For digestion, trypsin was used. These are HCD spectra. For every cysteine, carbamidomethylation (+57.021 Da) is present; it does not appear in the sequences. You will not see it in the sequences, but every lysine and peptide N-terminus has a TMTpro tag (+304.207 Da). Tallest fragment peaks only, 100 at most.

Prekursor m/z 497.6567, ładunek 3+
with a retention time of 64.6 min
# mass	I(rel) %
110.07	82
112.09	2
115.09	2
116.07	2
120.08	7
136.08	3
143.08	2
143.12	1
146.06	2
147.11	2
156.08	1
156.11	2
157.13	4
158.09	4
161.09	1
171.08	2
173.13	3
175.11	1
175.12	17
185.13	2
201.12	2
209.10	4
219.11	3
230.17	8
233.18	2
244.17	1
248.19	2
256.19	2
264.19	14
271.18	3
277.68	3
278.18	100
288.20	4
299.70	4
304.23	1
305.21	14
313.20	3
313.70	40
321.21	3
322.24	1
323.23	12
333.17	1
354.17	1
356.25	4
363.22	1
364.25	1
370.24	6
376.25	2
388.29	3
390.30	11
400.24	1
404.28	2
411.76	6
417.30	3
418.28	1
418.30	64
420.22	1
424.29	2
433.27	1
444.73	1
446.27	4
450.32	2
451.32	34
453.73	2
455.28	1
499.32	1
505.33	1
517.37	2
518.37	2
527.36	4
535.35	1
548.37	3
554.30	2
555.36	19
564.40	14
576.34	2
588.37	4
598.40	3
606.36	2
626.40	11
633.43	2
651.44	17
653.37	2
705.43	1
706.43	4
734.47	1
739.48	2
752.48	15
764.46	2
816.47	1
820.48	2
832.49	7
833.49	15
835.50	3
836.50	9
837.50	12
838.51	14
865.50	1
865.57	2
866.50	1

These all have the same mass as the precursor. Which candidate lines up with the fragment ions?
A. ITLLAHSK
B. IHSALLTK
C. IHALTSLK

The answer is C, IHALTSLK. Matched b and y ions: 2 for A, 4 for B and 12 for C.

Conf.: 0.99
What each peak is: 278.18 is b2++, 110.07 is imm(H), 418.30 is b1, 313.70 is b3++, 451.32 is y1, 555.36 is b2, 651.44 is y3, 752.48 is y4, 305.21 is cleaved tag, 564.40 is y2, 626.40 is b3, 390.30 is a1, 411.76 is b5-H2O++, 370.24 is b4++, 527.36 is a2, 157.13 is internal AL-CO, 209.10 is internal HA, 173.13 is internal SL-CO, 598.40 is a3, 739.48 is b4, 633.43 is y3-H2O, 201.12 is internal SL, 865.57 is y5, 185.13 is internal AL, 455.28 is b6-H2O++, 734.47 is y4-H2O